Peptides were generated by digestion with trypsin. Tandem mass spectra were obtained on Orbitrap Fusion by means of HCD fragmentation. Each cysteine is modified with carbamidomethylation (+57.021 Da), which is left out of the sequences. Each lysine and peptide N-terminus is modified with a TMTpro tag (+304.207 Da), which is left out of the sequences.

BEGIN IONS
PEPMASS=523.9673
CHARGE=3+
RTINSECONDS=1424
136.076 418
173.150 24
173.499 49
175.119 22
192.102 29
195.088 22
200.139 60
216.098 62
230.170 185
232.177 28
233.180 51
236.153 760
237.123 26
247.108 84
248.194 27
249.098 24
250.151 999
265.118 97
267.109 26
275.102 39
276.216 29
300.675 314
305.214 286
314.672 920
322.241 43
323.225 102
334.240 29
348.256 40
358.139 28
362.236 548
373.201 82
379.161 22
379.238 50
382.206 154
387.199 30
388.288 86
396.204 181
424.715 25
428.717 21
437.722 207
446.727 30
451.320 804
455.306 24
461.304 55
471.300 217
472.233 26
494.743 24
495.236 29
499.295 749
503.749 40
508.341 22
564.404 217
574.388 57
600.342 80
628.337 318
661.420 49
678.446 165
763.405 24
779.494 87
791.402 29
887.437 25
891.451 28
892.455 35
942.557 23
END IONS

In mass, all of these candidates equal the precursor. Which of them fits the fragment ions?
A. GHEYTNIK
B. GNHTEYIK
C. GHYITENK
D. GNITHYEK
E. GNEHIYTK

Best fit: A
Totals of matched b and y ions: 15 for A, 4 for B, 4 for C, 2 for D and 2 for E.

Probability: 0.99
Peak assignments: 451.320 y1+, 564.404 y2+, 678.446 y3+, 779.494 y4+, 942.557 y5+, 362.236 b1+, 499.295 b2+, 250.151 b2++, 628.337 b3+, 314.672 b3++, 791.402 b4+, 396.204 b4++, 892.455 b5+, 446.727 b5++, 503.749 b6++, 661.420 y3-NH3+, 387.199 b4-H2O++, 437.722 b5-H2O++, 494.743 b6-H2O++, 495.236 b6-NH3++, 334.240 a1+, 471.300 a2+, 600.342 a3+, 763.405 a4+, 216.098 int. TN, 237.123 int. YT-CO, 247.108 int. YT-H2O, 249.098 int. HE-H2O, 265.118 int. YT, 267.109 int. HE, 379.161 int. YTN, 136.076 immonium Y, 305.214 whole tag